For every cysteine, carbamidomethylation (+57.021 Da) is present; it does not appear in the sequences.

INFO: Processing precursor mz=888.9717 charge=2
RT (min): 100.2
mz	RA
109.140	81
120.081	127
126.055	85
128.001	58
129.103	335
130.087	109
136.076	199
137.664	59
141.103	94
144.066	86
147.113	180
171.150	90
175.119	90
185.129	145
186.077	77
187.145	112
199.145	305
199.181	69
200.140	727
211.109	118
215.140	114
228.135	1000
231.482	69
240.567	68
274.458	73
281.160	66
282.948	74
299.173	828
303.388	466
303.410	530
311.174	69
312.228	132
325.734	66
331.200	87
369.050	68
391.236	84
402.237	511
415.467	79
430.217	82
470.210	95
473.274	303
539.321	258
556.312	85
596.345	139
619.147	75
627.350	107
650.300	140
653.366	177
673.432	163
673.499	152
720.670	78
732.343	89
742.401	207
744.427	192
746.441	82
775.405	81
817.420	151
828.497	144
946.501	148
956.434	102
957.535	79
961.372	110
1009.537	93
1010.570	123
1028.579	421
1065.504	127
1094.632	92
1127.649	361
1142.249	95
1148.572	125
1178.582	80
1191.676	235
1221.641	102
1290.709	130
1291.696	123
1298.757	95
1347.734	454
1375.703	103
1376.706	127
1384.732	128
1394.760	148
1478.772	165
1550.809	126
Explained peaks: 147.113 y1, 402.237 y4, 473.274 y5, 828.497 y8, 957.535 y9, 1028.579 y10, 1127.649 y11, 1290.709 y12, 1347.734 y13, 1478.772 y14, 775.405 y15++, 228.135 b2, 299.173 b3, 430.217 b4, 650.300 b6, 1375.703 b13, 129.103 y1-H2O, 130.087 y1-NH3, 1010.570 y10-H2O, 211.109 b2-NH3, 281.160 b3-H2O, 470.210 b5-NH3, 732.343 b7-NH3, 200.140 a2, 185.129 internal IA, 136.076 imm. Y, 1376.706 b13 M+1
Shortlist:
* NIAMGYVAENLKAPGTK | 0.99
Mods: none; Bonds covered: 11 of 16; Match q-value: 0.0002; Protein's organism: Drosophila melanogaster; Residues whose order the peaks leave open: N1-I2, N10-K12, P14-T16

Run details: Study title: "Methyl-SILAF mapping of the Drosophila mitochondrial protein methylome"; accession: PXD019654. The material is from Drosophila melanogaster. Protease: trypsin. Ion dissociation was performed by HCD.